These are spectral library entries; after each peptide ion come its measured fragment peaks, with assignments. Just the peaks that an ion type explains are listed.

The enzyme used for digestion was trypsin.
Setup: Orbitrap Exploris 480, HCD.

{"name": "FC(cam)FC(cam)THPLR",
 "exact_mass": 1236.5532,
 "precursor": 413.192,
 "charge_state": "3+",
 "data": [[110.071, 184, "imm(H)"], [120.081, 999, "imm(F)"], [133.043, 40, "imm(C(cam))"], [175.119, 95, "y1"], [280.110, 114, "a2"], [308.105, 71, "b2"], [385.254, 260, "y3"], [392.201, 40, "y6(2+)"], [465.733, 91, "y7(2+)"], [522.314, 66, "y4"], [545.748, 74, "y8(2+)"], [623.360, 111, "y5"], [783.390, 106, "y6"]]}
Reliability: 0.99

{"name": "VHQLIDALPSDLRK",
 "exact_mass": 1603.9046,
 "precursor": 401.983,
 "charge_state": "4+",
 "data": [[110.071, 56, "imm(H)"], [129.102, 133, "y1-18"], [130.086, 37, "y1-17"], [147.113, 101, "y1"], [157.097, 38, "int PS-28"], [157.133, 159, "int AL-28"], [159.076, 143, "int DA-28"], [185.092, 36, "int PS"], [185.128, 70, "int AL"], [187.071, 318, "int DA"], [201.123, 48, "int ID-28"], [229.118, 85, "int ID"], [237.134, 302, "b2"], [242.150, 30, "int QL"], [296.189, 37, "b5(2+)"], [300.118, 31, "int PSD"], [300.155, 116, "int IDA"], [358.208, 659, "y6(2+)"], [365.192, 627, "b3"], [385.220, 30, "int DLR"], [414.748, 62, "y7(2+)"], [416.297, 205, "y3"], [450.275, 65, "y8(2+)"], [461.251, 30, "b4-17"], [478.276, 619, "b4"], [507.783, 101, "y9(2+)"], [531.329, 81, "y4"], [591.355, 34, "b5"], [618.354, 308, "y5"], [697.395, 33, "y6-18"], [706.383, 60, "b6"], [715.408, 999, "y6"], [777.419, 103, "b7"]]}
Reliability: 0.99

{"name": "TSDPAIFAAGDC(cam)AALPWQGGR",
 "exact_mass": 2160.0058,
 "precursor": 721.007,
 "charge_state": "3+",
 "data": [[101.071, 26, "imm(Q)"], [120.080, 79, "imm(F)"], [133.043, 38, "imm(C(cam))"], [159.092, 30, "imm(W)"], [169.097, 61, "int PA"], [175.119, 50, "y1"], [189.087, 24, "b2"], [233.165, 32, "int IF-28"], [244.093, 25, "int AGD"], [261.159, 36, "int IF"], [282.181, 42, "int PAI"], [286.103, 33, "b3-18"], [289.161, 67, "y3"], [304.113, 46, "b3"], [350.679, 151, "y6(2+)"], [417.223, 58, "y4"], [472.202, 67, "b5"], [567.278, 36, "b6-18"], [585.285, 182, "b6"], [603.297, 76, "y5"], [700.351, 999, "y6"], [732.356, 88, "b7"], [785.385, 36, "b8-18"], [803.395, 61, "b8"], [813.436, 143, "y7"], [874.436, 40, "b9"], [884.471, 155, "y8"], [1046.466, 25, "b11"], [1287.590, 29, "y12"], [1348.585, 38, "b14"]]}
Reliability: 0.99

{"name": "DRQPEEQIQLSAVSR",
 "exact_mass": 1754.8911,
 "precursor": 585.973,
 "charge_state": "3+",
 "data": [[101.071, 346, "imm(Q)"], [102.055, 146, "imm(E)"], [173.129, 154, "int LS-28"], [175.119, 249, "y1"], [201.123, 112, "int LS"], [214.155, 61, "int QI-28"], [242.150, 202, "int QI"], [262.151, 103, "y2"], [361.220, 173, "y3"], [371.713, 87, "y7-18(2+)"], [378.167, 119, "b6(2+)"], [400.193, 235, "b3"], [432.255, 250, "y4"], [442.196, 117, "b7(2+)"], [498.742, 131, "b8(2+)"], [519.288, 966, "y5"], [554.262, 62, "b9-17(2+)"], [626.288, 290, "b5"], [632.372, 914, "y6"], [743.401, 237, "y7-17"], [755.329, 387, "b6"], [760.431, 848, "y7"], [873.518, 242, "y8"], [883.388, 999, "b7"], [968.484, 121, "a8"], [996.478, 424, "b8"], [1124.525, 135, "b9"]]}
Reliability: 0.99